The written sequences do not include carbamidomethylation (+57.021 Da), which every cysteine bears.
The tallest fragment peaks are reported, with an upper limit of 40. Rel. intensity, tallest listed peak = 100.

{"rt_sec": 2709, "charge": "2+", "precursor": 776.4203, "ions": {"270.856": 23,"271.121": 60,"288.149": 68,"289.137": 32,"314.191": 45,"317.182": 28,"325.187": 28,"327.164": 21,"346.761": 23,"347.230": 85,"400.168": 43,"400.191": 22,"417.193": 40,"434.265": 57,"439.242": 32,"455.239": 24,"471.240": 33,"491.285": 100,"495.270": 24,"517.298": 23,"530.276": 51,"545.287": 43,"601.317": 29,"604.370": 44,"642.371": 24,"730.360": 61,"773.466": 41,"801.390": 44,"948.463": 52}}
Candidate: MREIAEAFLGSTVK
Reliability: 99%
Modified residues: none | Formula: C68H114N18O21S | Calculated monoisotopic mass: 1550.8127 Da | Share of listed intensity explained: 61% | Bonds covered: 10 of 13 | Protein: Predicted protein (LOC123395310, F2D884) | Protein positions: 131-144 | Taxon: Hordeum vulgare | Neutral mass: 1550.826 Da
Peak labels: 347.230 = y3+ | 434.265 = y4+ | 491.285 = y5+ | 604.370 = y6+ | 288.149 = b2+ | 417.193 = b3+ | 530.276 = b4+ | 601.317 = b5+ | 730.360 = b6+ | 801.390 = b7+ | 948.463 = b8+ | 271.121 = b2-NH3+ | 400.168 = b3-NH3+

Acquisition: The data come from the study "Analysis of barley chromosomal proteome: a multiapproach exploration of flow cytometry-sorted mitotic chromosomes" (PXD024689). The origin of the sample is Hordeum vulgare. The study characterises the proteome of barley mitotic metaphase chromosomes purified by flow cytometric sorting, testing several nuclease-assisted protein extraction and peptide fractionation protocols. Enrichment of chromosomal proteins was assessed against the original root-tip homogenate and the chromosome-depleted fraction. Recorded for this sample: strain: Morex. Cleavage enzyme: trypsin. The peptides were measured on maXis.